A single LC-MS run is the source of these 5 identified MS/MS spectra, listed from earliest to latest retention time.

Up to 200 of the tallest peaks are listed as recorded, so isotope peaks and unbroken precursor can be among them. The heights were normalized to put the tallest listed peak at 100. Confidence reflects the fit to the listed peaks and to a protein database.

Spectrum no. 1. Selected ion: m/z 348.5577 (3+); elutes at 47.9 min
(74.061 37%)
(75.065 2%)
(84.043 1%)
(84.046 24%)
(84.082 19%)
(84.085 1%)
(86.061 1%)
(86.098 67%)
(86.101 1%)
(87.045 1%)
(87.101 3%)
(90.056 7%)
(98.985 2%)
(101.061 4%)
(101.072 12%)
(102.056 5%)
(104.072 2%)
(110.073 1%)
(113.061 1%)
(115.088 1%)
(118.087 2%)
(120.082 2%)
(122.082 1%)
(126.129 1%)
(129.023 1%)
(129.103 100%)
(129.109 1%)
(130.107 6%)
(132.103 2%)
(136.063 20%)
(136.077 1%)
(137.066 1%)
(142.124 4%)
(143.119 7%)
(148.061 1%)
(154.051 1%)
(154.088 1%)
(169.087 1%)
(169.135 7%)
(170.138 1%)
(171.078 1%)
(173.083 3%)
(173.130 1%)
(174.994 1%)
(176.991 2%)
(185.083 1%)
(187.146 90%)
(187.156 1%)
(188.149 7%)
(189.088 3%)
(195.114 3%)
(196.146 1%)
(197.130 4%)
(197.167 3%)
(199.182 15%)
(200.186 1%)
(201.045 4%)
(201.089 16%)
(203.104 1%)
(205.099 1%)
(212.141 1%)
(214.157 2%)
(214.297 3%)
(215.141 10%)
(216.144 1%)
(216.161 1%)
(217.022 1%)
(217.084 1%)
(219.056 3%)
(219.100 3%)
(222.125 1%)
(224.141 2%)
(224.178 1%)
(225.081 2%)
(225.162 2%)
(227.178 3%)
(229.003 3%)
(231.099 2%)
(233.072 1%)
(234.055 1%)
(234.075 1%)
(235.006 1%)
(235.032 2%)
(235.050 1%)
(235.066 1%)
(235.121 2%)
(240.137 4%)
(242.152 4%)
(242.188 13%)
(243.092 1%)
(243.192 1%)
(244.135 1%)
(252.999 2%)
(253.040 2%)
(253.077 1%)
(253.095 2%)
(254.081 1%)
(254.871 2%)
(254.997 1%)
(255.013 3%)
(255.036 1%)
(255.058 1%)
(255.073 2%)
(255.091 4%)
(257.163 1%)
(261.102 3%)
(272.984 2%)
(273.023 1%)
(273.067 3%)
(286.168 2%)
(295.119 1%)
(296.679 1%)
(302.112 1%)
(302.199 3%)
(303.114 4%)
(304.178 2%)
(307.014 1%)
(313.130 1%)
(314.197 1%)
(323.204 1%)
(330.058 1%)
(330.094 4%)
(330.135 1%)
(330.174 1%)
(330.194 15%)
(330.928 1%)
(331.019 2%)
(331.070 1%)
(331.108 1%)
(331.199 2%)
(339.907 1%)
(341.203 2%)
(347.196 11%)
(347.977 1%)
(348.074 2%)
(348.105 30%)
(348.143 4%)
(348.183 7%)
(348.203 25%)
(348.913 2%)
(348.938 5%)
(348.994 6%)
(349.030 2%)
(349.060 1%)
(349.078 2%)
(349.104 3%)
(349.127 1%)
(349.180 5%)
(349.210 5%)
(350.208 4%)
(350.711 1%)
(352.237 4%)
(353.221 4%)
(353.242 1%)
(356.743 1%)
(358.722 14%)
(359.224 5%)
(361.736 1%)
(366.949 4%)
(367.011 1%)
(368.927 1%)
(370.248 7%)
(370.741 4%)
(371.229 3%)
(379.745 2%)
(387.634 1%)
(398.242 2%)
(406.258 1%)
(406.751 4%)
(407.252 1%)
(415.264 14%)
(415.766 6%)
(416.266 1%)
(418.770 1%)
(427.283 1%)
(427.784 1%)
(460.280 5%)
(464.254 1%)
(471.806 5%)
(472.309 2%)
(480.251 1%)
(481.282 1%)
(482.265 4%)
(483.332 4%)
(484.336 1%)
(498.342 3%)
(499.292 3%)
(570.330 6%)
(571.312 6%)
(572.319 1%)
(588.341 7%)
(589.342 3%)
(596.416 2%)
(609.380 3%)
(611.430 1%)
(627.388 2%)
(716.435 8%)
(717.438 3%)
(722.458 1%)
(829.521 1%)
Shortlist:
  TLLKQLKEA [probable]
Annotation: 74.061: a1 | 75.065: a1 iso1 | 84.046: imm(E-H2O) | 84.082: imm(K-NH3) | 86.098: imm(L/I) | 87.101: imm(L/I) iso1 | 90.056: y1 | 101.072: imm(Q) | 102.056: imm(E) | 187.146: a2 | 188.149: a2 iso1 | 197.130: b2-H2O | 199.182: int(LL-CO) | 200.186: int(LL-CO) iso1 | 201.089: y2-H2O | 214.157: int(QL-CO) | 215.141: b2 | 216.144: b2 iso1 | 219.100: y2 | 227.178: int(LL) | 242.152: int(QL) | 242.188: int(LK) | 243.192: int(LK) iso1 | 257.163: int(KQ) | 350.208: y6-NH3++ | 350.711: y6-NH3++ iso1 | 353.221: int(LKE-H2O) | 358.722: y6++ | 359.224: y6++ iso1 | 370.248: int(LKQ) | 371.229: int(LKE) | 406.258: y7-H2O++ | 406.751: y7-NH3++ | 407.252: y7-NH3++ iso1 | 415.264: y7++ | 415.766: y7++ iso1 | 416.266: y7++ iso2 | 460.280: y4 | 471.806: y8++ | 472.309: y8++ iso1 | 483.332: int(LLKQ) | 484.336: int(LLKQ) iso1 | 498.342: int(KQLK) | 499.292: int(QLKE) | 570.330: y5-H2O | 571.312: y5-NH3 | 572.319: y5-NH3 iso1 | 588.341: y5 | 589.342: y5 iso1 | 716.435: y6 | 717.438: y6 iso1 | 829.521: y7

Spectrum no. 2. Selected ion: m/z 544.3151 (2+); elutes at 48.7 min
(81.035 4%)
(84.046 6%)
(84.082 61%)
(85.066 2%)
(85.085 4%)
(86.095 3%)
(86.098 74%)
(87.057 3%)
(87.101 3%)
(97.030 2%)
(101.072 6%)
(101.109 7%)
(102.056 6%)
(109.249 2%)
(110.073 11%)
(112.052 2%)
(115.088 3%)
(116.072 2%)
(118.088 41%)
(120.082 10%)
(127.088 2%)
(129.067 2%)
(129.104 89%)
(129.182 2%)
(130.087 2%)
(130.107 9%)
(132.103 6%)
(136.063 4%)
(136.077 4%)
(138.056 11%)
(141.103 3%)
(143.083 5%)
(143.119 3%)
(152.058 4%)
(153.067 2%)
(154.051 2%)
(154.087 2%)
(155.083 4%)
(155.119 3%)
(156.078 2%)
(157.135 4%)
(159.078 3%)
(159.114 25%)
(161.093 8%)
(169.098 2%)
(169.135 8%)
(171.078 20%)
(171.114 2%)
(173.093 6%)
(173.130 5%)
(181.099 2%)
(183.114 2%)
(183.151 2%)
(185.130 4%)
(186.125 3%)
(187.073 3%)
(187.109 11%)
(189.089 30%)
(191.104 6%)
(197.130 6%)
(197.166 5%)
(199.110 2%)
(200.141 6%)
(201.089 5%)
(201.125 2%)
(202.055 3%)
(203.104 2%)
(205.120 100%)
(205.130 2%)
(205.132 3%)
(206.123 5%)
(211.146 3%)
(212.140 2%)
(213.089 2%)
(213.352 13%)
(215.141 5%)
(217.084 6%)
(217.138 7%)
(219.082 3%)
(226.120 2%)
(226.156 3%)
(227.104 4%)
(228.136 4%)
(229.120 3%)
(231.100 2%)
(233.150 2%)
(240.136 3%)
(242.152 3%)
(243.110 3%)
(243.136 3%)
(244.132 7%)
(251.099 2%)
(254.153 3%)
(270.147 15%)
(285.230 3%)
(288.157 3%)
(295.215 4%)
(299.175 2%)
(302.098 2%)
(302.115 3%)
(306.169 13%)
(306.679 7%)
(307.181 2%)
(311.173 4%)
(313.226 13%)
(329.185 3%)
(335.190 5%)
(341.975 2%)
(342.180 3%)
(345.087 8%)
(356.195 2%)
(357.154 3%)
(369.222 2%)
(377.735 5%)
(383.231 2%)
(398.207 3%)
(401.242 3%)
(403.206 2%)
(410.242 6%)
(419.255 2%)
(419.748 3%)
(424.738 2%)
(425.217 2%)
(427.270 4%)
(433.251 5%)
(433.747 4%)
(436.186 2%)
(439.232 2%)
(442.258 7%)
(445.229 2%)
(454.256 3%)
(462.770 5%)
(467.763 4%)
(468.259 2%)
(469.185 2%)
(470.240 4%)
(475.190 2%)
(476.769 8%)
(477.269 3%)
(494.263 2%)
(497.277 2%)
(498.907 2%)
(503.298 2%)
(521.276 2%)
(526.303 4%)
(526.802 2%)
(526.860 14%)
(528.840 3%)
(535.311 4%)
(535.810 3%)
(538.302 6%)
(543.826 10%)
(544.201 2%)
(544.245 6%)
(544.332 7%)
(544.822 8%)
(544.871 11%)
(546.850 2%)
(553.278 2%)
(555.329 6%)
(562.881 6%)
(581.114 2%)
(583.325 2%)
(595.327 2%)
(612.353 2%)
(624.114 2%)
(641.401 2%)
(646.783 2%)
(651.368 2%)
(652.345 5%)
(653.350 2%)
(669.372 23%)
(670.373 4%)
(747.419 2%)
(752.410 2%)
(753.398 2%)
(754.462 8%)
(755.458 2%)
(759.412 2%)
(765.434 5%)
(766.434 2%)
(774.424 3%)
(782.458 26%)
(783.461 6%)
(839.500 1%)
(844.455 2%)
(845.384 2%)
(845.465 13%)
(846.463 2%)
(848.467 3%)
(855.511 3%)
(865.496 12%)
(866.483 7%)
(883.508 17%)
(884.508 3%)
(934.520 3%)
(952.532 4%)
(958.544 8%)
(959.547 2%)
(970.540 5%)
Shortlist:
  KAINQGGLTSV [secure]
Annotation: 84.046: imm(Q-NH3) | 84.082: imm(K-NH3) | 85.085: imm(K-NH3) iso1 | 86.098: imm(L/I) | 87.057: imm(N) | 87.101: imm(L/I) iso1 | 101.072: imm(Q) | 101.109: a1 | 118.088: y1 | 143.119: int(GL-CO) | 157.135: int(AI-CO) | 161.093: int(TS-CO) | 171.078: int(TS-H2O) | 171.114: int(GL) | 183.114: b2-NH3 | 185.130: int(AI) | 187.109: y2-H2O | 189.089: int(TS) | 197.130: int(LT-H2O) | 200.141: b2 | 205.120: y2 | 206.123: y2 iso1 | 215.141: int(LT) | 228.136: int(IN) | 243.110: int(NQ) | 285.230: a3 | 288.157: y3-H2O | 295.215: b3-H2O | 299.175: int(AIN) | 306.169: y3 | 306.679: b6++ | 307.181: b6++ iso1 | 313.226: b3 | 329.185: int(GGLT) | 335.190: b7++ | 356.195: int(INQ) | 357.154: int(NQGG) | 401.242: y4-H2O | 410.242: b4-NH3 | 419.255: y4 | 427.270: b4 | 433.251: b9-H2O++ | 433.747: b9-NH3++ | 442.258: b9++ | 476.769: b10-H2O++ | 477.269: b10-H2O++ iso1 | 535.311: precursor-H2O++ | 535.810: precursor-H2O++ iso1 | 538.302: b5-NH3 | 555.329: b5 | 595.327: b6-NH3 | 612.353: b6 | 651.368: b7-H2O | 652.345: b7-NH3 | 653.350: b7-NH3 iso1 | 669.372: b7 | 670.373: b7 iso1 | 754.462: a8 | 755.458: a8 iso1 | 765.434: b8-NH3 | 766.434: b8-NH3 iso1 | 782.458: b8 | 783.461: b8 iso1 | 855.511: a9 | 865.496: b9-H2O | 866.483: b9-NH3 | 883.508: b9 | 884.508: b9 iso1 | 952.532: b10-H2O | 970.540: b10

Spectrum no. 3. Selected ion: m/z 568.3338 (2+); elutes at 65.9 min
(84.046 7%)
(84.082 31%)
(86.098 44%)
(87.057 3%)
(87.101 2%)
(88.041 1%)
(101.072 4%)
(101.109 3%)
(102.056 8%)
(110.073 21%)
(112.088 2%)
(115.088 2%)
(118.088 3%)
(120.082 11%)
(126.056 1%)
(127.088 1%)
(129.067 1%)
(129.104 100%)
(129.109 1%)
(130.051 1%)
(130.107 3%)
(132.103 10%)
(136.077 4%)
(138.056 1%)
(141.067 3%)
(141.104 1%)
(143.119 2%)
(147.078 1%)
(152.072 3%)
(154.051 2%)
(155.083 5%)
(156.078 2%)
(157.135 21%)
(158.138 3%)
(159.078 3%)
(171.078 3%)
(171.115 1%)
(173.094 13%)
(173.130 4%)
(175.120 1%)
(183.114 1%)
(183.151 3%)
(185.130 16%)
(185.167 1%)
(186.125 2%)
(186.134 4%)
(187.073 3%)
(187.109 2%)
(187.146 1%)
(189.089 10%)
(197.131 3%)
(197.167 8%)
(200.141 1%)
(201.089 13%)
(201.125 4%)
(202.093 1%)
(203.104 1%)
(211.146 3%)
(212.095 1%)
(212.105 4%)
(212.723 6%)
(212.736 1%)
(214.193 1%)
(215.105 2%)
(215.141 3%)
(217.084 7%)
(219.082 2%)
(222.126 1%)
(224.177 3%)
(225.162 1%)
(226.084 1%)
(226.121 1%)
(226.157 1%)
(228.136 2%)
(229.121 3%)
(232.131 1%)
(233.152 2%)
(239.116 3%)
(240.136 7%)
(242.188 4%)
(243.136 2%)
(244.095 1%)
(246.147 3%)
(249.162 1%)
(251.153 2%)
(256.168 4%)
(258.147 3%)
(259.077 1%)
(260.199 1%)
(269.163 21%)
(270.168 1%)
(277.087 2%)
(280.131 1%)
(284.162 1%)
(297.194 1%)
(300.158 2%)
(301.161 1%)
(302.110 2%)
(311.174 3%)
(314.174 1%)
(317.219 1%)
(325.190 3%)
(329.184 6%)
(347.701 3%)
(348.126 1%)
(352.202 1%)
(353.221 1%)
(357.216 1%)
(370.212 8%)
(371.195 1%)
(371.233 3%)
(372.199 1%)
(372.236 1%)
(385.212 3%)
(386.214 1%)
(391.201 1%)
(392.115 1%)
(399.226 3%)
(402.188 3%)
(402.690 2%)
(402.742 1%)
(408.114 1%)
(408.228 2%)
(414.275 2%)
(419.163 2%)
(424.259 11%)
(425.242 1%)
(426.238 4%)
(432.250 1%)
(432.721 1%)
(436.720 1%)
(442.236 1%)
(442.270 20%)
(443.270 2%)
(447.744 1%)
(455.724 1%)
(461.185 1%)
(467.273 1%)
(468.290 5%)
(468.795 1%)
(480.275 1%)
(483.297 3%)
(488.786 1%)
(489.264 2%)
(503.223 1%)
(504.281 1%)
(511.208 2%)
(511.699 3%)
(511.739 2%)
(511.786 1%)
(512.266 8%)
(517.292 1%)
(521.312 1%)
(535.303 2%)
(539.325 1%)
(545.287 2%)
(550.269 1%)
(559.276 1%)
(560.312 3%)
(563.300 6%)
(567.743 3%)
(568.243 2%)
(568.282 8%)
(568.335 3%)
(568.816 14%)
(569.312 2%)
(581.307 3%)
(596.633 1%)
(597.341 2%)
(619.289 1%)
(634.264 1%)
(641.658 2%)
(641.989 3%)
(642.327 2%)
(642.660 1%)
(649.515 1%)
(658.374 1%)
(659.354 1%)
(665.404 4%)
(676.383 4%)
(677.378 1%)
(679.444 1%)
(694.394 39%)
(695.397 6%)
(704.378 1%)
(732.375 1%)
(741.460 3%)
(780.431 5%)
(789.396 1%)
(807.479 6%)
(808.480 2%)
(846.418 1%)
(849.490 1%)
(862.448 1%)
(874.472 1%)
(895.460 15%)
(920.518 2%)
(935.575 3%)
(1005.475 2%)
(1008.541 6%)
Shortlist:
  AEKLPNLTHL [secure]
Annotation: 84.046: imm(E-H2O) | 84.082: imm(K-NH3) | 86.098: imm(L/I) | 87.057: imm(N) | 87.101: imm(L/I) iso1 | 101.109: imm(K) | 102.056: imm(E) | 110.073: imm(H) | 132.103: y1 | 173.094: a2 | 201.089: b2 | 202.093: b2 iso1 | 251.153: y2-H2O | 269.163: y2 | 270.168: y2 iso1 | 311.174: b3-H2O | 325.190: int(LPN) | 329.184: b3 | 347.701: y6++ | 352.202: y3-H2O | 353.221: int(EKL-H2O) | 370.212: y3 | 371.233: int(EKL) | 372.236: int(EKL) iso1 | 414.275: a4 | 424.259: b4-H2O | 425.242: b4-NH3 | 426.238: int(PNLT) | 442.270: b4 | 443.270: b4 iso1 | 468.290: y8++ | 468.795: y8++ iso1 | 483.297: y4 | 521.312: b5-H2O | 539.325: b5 | 563.300: int(PNLTH) | 568.335: precursor++ | 597.341: y5 | 676.383: y6-H2O | 677.378: y6-H2O iso1 | 694.394: y6 | 695.397: y6 iso1 | 807.479: y7 | 808.480: y7 iso1 | 849.490: b8-H2O | 935.575: y8

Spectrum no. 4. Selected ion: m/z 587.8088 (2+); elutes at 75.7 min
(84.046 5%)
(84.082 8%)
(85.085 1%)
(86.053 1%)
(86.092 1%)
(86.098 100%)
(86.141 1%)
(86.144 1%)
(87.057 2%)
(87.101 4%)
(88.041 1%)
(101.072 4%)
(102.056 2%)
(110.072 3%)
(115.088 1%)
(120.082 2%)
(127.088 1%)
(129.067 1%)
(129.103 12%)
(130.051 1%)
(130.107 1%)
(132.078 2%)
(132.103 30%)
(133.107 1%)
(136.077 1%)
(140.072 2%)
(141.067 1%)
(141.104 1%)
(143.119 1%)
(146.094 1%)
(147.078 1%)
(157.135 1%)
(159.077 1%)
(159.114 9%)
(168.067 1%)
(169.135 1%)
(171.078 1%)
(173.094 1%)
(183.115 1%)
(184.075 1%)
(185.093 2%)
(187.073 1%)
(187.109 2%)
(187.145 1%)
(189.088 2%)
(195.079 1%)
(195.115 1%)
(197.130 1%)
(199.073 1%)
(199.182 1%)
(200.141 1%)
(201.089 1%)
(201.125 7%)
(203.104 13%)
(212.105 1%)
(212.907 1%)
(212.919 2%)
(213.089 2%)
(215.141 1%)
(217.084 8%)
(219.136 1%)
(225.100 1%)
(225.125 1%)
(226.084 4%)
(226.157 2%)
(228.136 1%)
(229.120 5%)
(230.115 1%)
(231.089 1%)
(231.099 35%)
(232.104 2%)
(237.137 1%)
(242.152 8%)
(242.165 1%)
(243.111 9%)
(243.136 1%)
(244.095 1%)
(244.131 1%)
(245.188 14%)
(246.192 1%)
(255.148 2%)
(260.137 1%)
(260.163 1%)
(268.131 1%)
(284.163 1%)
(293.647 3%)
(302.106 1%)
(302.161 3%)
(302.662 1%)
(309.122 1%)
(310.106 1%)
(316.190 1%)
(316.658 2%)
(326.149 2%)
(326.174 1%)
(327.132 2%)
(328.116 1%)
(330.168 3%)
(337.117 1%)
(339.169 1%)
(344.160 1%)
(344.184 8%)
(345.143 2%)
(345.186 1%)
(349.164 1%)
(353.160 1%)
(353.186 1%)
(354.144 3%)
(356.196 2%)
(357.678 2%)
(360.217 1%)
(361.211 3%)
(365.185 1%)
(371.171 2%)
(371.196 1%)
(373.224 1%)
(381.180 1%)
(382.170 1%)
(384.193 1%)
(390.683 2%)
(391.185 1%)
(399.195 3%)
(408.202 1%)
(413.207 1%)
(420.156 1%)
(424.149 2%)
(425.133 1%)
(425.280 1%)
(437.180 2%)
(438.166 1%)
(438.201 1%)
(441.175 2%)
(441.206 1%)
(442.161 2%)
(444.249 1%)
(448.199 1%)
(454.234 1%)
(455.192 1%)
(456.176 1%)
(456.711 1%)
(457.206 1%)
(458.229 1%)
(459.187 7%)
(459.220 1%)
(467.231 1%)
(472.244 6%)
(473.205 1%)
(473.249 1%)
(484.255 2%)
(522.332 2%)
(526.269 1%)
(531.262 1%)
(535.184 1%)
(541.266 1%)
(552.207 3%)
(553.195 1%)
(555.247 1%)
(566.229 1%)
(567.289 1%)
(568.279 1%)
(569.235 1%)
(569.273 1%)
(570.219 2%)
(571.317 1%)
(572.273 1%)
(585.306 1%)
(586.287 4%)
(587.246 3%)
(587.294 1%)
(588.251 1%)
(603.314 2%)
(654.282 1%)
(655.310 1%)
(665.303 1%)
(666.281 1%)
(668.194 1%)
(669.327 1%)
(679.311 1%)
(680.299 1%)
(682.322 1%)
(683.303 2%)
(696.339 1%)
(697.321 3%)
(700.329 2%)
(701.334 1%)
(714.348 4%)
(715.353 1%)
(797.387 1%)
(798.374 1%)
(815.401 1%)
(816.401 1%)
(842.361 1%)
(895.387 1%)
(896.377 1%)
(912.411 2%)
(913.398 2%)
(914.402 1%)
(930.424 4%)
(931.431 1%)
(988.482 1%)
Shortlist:
  TEIQNQTDLL [secure]
Annotation: 84.046: imm(E-H2O) | 86.098: imm(L/I) | 87.057: imm(N) | 88.041: imm(D) | 101.072: imm(Q) | 102.056: imm(E) | 132.103: y1 | 133.107: y1 iso1 | 189.088: int(TD-CO) | 199.073: int(TD-H2O) | 201.125: int(DL-CO) | 203.104: a2 | 212.105: int(QT-H2O) | 213.089: b2-H2O | 215.141: int(EI-CO) | 217.084: int(TD) | 225.125: int(EI-H2O) | 229.120: int(DL) | 230.115: int(QT) | 231.099: b2 | 232.104: b2 iso1 | 242.152: int(IQ) | 243.111: int(QN) | 243.136: int(EI) | 245.188: y2 | 246.192: y2 iso1 | 316.190: a3 | 326.149: int(NQT-H2O) | 326.174: b3-H2O | 327.132: int(QTD-H2O) | 330.168: int(TDL) | 344.160: int(NQT) | 344.184: b3 | 345.143: int(QTD) | 345.186: b3 iso1 | 353.186: int(EIQ-H2O) | 356.196: int(IQN) | 360.217: y3 | 371.171: int(QNQ) | 371.196: int(EIQ) | 444.249: a4 | 454.234: b4-H2O | 458.229: int(QTDL) | 459.187: int(NQTD) | 472.244: b4 | 473.249: b4 iso1 | 484.255: int(IQNQ) | 568.279: b5-H2O | 569.273: b5-H2O iso1 | 571.317: y5-H2O | 696.339: b6-H2O | 697.321: b6-NH3 | 714.348: b6 | 715.353: b6 iso1 | 797.387: b7-H2O | 798.374: b7-NH3 | 815.401: b7 | 816.401: b7 iso1 | 912.411: b8-H2O | 913.398: b8-NH3 | 914.402: b8-NH3 iso1 | 930.424: b8 | 931.431: b8 iso1

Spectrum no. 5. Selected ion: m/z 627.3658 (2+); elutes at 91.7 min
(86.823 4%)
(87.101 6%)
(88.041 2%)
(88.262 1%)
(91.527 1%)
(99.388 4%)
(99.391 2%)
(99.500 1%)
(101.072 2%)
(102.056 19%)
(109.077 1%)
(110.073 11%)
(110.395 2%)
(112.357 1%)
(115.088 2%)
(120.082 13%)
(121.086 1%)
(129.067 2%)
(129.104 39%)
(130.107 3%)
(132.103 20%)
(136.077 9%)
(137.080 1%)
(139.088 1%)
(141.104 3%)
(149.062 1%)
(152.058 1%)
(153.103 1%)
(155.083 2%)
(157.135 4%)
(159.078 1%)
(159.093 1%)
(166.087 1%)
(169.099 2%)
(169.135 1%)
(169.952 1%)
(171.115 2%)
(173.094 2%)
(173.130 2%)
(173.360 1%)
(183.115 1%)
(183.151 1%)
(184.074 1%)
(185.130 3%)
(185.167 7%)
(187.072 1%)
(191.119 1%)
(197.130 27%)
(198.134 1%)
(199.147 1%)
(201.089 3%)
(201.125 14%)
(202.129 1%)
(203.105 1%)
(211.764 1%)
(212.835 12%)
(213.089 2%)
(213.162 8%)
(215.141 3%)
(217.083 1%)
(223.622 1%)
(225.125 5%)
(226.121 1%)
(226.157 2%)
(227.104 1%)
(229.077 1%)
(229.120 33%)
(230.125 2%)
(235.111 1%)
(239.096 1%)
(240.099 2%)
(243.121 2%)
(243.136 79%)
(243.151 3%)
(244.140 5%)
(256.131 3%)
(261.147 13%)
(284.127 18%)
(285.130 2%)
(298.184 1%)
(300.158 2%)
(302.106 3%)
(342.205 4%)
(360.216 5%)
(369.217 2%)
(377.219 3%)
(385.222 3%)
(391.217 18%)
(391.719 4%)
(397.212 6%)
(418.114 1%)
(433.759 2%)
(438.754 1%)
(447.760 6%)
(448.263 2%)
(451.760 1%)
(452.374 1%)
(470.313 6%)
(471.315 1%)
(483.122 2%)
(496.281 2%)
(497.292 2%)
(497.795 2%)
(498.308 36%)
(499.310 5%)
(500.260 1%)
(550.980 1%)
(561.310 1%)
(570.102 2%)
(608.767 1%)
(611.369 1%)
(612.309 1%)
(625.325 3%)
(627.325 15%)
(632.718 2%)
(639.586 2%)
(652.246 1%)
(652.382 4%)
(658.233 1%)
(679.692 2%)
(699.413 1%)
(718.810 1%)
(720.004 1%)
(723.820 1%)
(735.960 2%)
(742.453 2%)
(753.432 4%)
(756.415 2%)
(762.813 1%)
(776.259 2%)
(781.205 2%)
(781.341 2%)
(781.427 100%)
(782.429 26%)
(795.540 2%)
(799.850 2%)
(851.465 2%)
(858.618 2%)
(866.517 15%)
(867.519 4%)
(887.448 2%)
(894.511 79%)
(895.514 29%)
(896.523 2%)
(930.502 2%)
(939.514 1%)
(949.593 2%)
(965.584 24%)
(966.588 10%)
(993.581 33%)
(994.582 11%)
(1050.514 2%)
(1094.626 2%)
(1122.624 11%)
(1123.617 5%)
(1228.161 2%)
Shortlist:
  REVLPGEIVEI [secure]
Annotation: 102.056: imm(E) | 132.103: y1 | 155.083: int(PG) | 159.078: int(GE-CO) | 185.167: int(VL-CO) | 187.072: int(GE) | 201.125: int(EV-CO) | 202.129: int(EV-CO) iso1 | 213.162: int(VL) | 229.120: int(EV) | 230.125: int(EV) iso1 | 243.136: y2-H2O | 244.140: y2-H2O iso1 | 261.147: y2 | 284.127: int(PGE) | 285.130: int(PGE) iso1 | 298.184: b5++ | 300.158: int(GEI) | 342.205: y3-H2O | 360.216: y3 | 385.222: b3 | 391.217: b7++ | 391.719: b7++ iso1 | 397.212: int(LPGE) | 438.754: b8-H2O++ | 447.760: b8++ | 448.263: b8++ iso1 | 470.313: a4 | 471.315: a4 iso1 | 496.281: int(PGEIV) | 497.292: b9++ | 497.795: b9++ iso1 | 498.308: b4 | 499.310: b4 iso1 | 625.325: int(PGEIVE) | 652.382: b6 | 753.432: a7 | 756.415: y7 | 781.427: b7 | 782.429: b7 iso1 | 866.517: a8 | 867.519: a8 iso1 | 894.511: b8 | 895.514: b8 iso1 | 896.523: b8 iso2 | 965.584: a9 | 966.588: a9 iso1 | 993.581: b9 | 994.582: b9 iso1 | 1094.626: a10 | 1122.624: b10 | 1123.617: b10 iso1

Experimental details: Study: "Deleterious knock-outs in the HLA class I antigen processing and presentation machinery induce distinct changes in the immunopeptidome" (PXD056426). Taxonomy: Homo sapiens. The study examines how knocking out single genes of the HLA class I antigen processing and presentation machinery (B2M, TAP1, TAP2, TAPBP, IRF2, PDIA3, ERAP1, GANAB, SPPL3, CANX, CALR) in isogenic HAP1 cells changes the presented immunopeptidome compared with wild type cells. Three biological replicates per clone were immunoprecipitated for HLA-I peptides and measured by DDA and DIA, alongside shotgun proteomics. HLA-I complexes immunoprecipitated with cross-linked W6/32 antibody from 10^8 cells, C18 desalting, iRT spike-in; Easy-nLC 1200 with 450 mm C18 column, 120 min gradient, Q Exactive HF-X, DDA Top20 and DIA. Digestion protocol: none (no protease). The technique used to fragment the peptides was HCD.